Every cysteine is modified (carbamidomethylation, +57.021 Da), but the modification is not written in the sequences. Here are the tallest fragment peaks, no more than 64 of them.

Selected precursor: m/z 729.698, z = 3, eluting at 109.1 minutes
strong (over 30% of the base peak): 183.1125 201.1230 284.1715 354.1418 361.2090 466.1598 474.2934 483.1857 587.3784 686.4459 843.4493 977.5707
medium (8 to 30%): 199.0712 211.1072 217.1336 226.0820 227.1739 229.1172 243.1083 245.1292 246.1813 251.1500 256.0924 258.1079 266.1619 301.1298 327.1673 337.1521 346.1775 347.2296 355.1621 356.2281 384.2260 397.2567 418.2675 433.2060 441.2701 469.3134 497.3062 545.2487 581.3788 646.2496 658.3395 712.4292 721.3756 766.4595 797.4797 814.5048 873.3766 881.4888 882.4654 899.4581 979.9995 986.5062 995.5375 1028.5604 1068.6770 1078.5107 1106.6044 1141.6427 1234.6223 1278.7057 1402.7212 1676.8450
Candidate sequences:
#1 EVGSEPFYHLFDGQALLHK: 99%
Elemental formula: C102H147N25O29
Monoisotopic mass: 2186.0797 Da
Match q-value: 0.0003
From protein: Retinoid isomerohydrolase (RPE65, Q16518)
Labelled peaks:
mz,ion
201.1230,a2
211.1072,b2-H2O
229.1172,b2
266.1619,y2-H2O
284.1715,y2
355.1621,b4-H2O
397.2567,y3
581.3788,y5
658.3395,internal PFYHL
721.3756,y12++
766.4595,y7
843.4493,y14++
881.4888,y8
899.4581,y15-NH3++
979.9995,y17++
1028.5604,y9
1141.6427,y10
1278.7057,y11

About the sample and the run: The biological source of the sample is Homo sapiens. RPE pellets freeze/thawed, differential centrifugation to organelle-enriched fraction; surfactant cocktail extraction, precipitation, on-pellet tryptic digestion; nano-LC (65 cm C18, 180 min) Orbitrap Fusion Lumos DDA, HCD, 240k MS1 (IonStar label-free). Conditions of this sample: material: retinal pigment epithelium, organelle-enriched fraction; clinical group: no AMD (Minnesota Grading System stage 1). Proteins were cut into peptides with trypsin. Instrument of acquisition: Orbitrap Fusion Lumos.